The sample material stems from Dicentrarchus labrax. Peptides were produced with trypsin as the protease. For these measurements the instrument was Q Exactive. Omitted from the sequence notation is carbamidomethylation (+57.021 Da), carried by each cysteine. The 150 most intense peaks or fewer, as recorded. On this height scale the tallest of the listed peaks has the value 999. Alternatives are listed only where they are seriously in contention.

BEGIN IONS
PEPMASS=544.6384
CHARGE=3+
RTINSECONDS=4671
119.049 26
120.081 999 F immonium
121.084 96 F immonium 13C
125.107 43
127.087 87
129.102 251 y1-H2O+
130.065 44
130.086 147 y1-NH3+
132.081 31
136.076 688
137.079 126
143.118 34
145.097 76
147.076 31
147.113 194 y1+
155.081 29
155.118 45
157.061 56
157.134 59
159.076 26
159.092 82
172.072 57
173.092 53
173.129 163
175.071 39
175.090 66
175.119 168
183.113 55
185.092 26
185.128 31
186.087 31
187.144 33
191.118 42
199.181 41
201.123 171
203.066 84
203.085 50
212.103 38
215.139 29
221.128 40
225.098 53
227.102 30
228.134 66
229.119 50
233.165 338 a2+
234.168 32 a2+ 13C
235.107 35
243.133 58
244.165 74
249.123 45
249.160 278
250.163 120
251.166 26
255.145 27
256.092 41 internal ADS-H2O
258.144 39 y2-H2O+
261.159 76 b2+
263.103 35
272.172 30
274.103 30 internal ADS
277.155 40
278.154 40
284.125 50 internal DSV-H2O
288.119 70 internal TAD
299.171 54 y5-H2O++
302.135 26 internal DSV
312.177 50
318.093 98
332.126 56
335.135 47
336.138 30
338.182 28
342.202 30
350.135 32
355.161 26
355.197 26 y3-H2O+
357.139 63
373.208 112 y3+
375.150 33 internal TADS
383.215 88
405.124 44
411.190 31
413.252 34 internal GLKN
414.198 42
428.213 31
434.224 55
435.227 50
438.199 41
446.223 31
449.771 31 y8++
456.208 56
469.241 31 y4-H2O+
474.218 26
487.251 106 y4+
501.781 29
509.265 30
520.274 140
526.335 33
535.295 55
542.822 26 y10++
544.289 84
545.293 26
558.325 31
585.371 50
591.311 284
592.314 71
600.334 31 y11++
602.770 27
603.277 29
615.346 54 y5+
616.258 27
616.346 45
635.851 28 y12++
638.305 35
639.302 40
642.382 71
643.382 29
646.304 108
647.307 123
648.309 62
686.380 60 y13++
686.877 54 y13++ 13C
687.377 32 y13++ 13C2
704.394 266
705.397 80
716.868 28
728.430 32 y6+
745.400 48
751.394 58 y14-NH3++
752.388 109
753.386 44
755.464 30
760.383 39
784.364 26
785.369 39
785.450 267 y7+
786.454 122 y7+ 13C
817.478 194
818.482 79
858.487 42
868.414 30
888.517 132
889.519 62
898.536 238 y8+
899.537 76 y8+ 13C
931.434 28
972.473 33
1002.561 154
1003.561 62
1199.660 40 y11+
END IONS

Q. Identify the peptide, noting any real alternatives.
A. LFTADSVIGLKNPEK
Confidence: confident

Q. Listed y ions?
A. y1, y3, y4, y5, y6, y7, y8, y10, y11, y12 and y13.

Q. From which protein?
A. Coatomer subunit delta (arcn1b, A0A8C4DWD4), residues 359 to 373.

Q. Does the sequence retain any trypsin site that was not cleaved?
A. The chain stayed uncut after K11, which makes 1.

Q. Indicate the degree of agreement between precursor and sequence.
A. The calculated m/z comes out at 544.6383, for an error of +0.2 ppm.